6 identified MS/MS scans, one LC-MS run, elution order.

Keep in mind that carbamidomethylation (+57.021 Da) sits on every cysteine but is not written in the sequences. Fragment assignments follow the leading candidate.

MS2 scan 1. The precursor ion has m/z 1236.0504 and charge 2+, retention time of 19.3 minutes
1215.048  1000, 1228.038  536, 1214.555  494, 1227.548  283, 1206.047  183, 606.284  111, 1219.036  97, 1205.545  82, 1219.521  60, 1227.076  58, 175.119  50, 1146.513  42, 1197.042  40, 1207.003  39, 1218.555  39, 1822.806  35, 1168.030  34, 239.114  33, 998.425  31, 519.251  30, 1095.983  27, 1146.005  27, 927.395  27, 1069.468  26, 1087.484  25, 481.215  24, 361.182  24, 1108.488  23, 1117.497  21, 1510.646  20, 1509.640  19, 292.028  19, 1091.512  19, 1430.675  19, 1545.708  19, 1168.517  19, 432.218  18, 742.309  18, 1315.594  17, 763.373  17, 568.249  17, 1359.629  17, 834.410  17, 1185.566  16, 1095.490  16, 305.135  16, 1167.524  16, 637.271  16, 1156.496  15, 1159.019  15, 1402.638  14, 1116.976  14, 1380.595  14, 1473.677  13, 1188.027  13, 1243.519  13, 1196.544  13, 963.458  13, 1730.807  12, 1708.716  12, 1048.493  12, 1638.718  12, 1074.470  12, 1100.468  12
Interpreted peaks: y1 = 175.119 | b2 = 239.114 | y3 = 361.182 | y4 = 432.218 | b4 = 481.215 | y5 = 519.251 | b5 = 568.249 | y6 = 606.284 | b6-H2O = 637.271 | b7 = 742.309 | y7 = 763.373 | y8 = 834.410 | b9 = 927.395 | b10 = 998.425 | b11 = 1069.468 | y10-NH3 = 1074.470 | y10 = 1091.512 | y22-NH3++ = 1108.488 | y22++ = 1116.976 | b12 = 1156.496 | y23-NH3++ = 1159.019 | y23++ = 1167.524 | y23++ isotope = 1168.030 | parent-NH3++ = 1227.548 | b13 = 1243.519 | y12 = 1315.594 | b14 = 1380.595 | y13 = 1402.638 | y14 = 1473.677 | b15 = 1509.640 | b15 isotope = 1510.646 | b17 = 1708.716
Candidates, best first:
- HTQNSSSGQAASSHEQAR[+0.9840]SSAGER (strong, 90%)
Chemical formula: C94H151N37O42
Explained intensity: 25%
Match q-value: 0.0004

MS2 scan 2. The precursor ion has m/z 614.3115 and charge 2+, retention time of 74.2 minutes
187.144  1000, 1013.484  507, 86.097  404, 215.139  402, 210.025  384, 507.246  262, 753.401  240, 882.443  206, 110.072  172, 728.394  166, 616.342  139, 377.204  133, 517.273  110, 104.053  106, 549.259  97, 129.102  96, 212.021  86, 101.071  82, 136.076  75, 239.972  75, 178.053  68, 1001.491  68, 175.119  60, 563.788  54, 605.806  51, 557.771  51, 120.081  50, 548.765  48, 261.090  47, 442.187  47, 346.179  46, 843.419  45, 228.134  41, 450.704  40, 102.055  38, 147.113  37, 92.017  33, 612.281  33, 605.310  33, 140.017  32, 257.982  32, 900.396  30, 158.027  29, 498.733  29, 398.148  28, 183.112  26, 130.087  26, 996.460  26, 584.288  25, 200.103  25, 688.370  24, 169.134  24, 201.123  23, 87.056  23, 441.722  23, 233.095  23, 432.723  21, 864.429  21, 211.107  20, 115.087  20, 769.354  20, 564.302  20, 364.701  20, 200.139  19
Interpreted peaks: L/I immonium = 86.097 | N immonium = 87.056 | E immonium = 102.055 | M immonium = 104.053 | H immonium = 110.072 | a2 = 187.144 | b2 = 215.139 | y2-H2O = 228.134 | int. ME-CO = 233.095 | int. ME = 261.090 | b3 = 346.179 | y6++ = 377.204 | int. MEH = 398.148 | y7-H2O++ = 432.723 | y7++ = 441.722 | y8-NH3++ = 498.733 | y8++ = 507.246 | y4 = 517.273 | b9++ = 548.765 | y9++ = 563.788 | a5 = 584.288 | parent-H2O++ = 605.310 | b5 = 612.281 | y5 = 616.342 | y6 = 753.401 | y7-H2O = 864.429 | y7 = 882.443 | y8-NH3 = 996.460 | y8 = 1013.484
Candidates, best first:
- TIMEHVRDNL (very strong, 99%)
Chemical formula: C51H86N16O17S
Explained intensity: 68%
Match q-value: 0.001

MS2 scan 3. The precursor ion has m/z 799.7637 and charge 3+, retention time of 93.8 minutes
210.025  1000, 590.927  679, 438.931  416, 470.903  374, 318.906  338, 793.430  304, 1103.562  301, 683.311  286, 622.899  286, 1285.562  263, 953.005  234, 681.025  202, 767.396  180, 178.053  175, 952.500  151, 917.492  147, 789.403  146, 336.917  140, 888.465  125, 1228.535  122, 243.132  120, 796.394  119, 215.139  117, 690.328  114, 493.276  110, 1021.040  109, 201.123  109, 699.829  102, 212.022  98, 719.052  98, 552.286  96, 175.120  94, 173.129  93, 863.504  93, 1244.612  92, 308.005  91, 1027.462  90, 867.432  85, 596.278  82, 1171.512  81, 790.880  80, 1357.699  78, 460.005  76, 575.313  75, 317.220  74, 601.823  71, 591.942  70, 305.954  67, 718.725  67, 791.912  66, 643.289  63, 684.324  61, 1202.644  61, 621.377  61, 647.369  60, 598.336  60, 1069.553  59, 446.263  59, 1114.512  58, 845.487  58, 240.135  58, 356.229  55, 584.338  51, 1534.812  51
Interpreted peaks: a2 = 215.139 | b2 = 243.132 | y3 = 317.220 | y4 = 446.263 | b4 = 493.276 | y10++ = 552.286 | y5 = 575.313 | y11++ = 601.823 | b5 = 621.377 | b11++ = 647.369 | y18+++ = 681.025 | y6 = 690.328 | y19+++ = 718.725 | y14++ = 767.396 | y7 = 789.403 | parent-H2O+++ = 793.430 | b7-H2O = 845.487 | b7 = 863.504 | y16++ = 888.465 | y8 = 917.492 | y17++ = 952.500 | y17++ isotope = 953.005 | y18++ = 1021.040 | y10 = 1103.562 | y11 = 1202.644
Candidates, best first:
- ELLHKELPSFVGEKVDEEGLK isolated at M+1 (very strong, 99%)
Chemical formula: C108H174N26O35
Explained intensity: 33%
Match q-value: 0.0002

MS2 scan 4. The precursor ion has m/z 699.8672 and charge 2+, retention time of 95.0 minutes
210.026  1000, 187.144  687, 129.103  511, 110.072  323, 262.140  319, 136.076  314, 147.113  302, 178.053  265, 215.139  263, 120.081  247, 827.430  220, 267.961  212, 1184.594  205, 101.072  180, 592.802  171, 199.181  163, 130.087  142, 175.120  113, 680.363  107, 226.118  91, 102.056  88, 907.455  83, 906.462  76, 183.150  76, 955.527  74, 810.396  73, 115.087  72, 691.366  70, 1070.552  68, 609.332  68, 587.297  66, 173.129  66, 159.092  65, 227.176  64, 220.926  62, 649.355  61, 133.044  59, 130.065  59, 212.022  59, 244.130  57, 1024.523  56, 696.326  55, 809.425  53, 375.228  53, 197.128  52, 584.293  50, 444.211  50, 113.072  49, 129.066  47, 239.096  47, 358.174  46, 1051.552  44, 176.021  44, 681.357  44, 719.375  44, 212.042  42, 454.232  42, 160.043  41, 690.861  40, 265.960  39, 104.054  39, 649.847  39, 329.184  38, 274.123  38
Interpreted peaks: F immonium = 120.081 | y1-H2O = 129.103 | y1-NH3 = 130.087 | y1 = 147.113 | a2 = 187.144 | b2-H2O = 197.128 | b2 = 215.139 | y2-H2O = 244.130 | y2 = 262.140 | b3 = 329.184 | int. NN[+0.9840]K = 358.174 | y3 = 375.228 | b4 = 444.211 | y10-NH3++ = 584.293 | y10++ = 592.802 | y5 = 609.332 | y6 = 680.363 | parent-H2O++ = 690.861 | b6 = 719.375 | y7-H2O = 809.425 | y7-NH3 = 810.396 | y7 = 827.430 | y8 = 955.527 | b9 = 1024.523 | y9 = 1070.552 | y10 = 1184.594
Candidates, best first:
- TLNN[+0.9840]KFASFIDK (very strong, 99%)
Chemical formula: C64H99N15O20
Explained intensity: 48%
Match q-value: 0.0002

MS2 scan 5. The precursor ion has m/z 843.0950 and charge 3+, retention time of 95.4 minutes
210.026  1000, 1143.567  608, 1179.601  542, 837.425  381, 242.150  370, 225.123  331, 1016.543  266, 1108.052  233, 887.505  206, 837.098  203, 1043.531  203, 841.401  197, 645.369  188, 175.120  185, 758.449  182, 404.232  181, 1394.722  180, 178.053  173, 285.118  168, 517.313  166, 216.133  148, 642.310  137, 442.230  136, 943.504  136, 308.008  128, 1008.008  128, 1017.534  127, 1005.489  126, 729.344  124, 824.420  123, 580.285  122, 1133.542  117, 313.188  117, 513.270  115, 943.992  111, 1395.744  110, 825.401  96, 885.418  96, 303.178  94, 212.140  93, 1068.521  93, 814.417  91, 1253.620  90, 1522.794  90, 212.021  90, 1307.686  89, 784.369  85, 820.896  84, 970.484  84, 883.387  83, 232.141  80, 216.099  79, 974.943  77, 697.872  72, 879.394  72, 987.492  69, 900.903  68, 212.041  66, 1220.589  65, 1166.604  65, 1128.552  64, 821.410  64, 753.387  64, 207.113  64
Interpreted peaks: y1 = 175.120 | int. QS = 216.099 | int. SK = 216.133 | b2-NH3 = 225.123 | y2 = 232.141 | b2 = 242.150 | y3 = 303.178 | b3 = 313.188 | y4 = 404.232 | b4 = 442.230 | b5 = 513.270 | y5 = 517.313 | b6 = 642.310 | y6 = 645.369 | y12++ = 697.872 | b7 = 729.344 | y13-NH3++ = 753.387 | y7 = 758.449 | b14++ = 820.896 | b8-H2O = 824.420 | b8-NH3 = 825.401 | parent-H2O+++ = 837.098 | parent-NH3+++ = 837.425 | b15++ = 885.418 | y8 = 887.505 | y16++ = 943.504 | b9-H2O = 987.492 | b9 = 1005.489 | y17++ = 1008.008 | y9 = 1016.543 | y18++ = 1043.531 | y19++ = 1108.052 | b10 = 1133.542 | y20++ = 1143.567 | y10 = 1179.601 | b11 = 1220.589 | y11 = 1307.686 | y12 = 1394.722 | y13 = 1522.794
Candidates, best first:
- [+26.0157]-SKAEAESLYQSKYEELQITAGR (strong, 85%)
Explained intensity: 67%
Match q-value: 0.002

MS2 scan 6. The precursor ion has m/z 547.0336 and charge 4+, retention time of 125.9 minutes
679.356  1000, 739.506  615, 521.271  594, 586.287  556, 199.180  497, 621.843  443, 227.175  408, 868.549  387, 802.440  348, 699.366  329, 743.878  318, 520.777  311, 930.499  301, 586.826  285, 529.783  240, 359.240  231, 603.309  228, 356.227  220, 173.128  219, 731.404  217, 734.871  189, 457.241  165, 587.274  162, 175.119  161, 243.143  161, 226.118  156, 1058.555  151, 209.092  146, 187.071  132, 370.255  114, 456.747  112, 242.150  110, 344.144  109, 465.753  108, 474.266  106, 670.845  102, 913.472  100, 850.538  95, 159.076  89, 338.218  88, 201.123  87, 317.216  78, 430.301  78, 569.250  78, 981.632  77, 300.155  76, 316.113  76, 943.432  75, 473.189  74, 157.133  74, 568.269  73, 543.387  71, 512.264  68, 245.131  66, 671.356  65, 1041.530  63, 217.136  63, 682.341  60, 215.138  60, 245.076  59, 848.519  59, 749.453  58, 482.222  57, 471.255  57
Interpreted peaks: int. DA-CO = 159.076 | y1 = 175.119 | int. DA = 187.071 | b2-NH3 = 226.118 | int. LQ = 242.150 | b2 = 243.143 | int. ED = 245.076 | int. DAL = 300.155 | int. EDA = 316.113 | b3-H2O = 338.218 | int. LN[+0.9840]D = 344.144 | b3 = 356.227 | y3 = 359.240 | y8-H2O++ = 456.747 | y4-NH3 = 457.241 | y8++ = 465.753 | b4 = 471.255 | int. N[+0.9840]DLE = 473.189 | y4 = 474.266 | y9-H2O++ = 520.777 | y9-NH3++ = 521.271 | y9++ = 529.783 | b5-H2O = 568.269 | b5 = 586.287 | y5 = 603.309 | y11++ = 621.843 | y12-NH3++ = 670.845 | y12++ = 679.356 | b6-NH3 = 682.341 | b6 = 699.366 | y6 = 731.404 | y13-H2O++ = 734.871 | y13++ = 743.878 | y7 = 802.440 | y8-NH3 = 913.472 | y8 = 930.499 | b8 = 943.432 | y9-NH3 = 1041.530 | y9 = 1058.555
Candidates, best first:
- NKLN[+0.9840]DLEDALQQAKEDLAR (very strong, 99%)
Chemical formula: C91H153N27O35
Explained intensity: 67%
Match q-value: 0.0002

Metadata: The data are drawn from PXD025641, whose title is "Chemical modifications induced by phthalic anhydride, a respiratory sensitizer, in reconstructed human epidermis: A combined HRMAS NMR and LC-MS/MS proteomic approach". The sample comes from Homo sapiens. Recorded for this sample: material: reconstructed human epidermis. The digest was prepared with trypsin. Recorded on Q Exactive HF.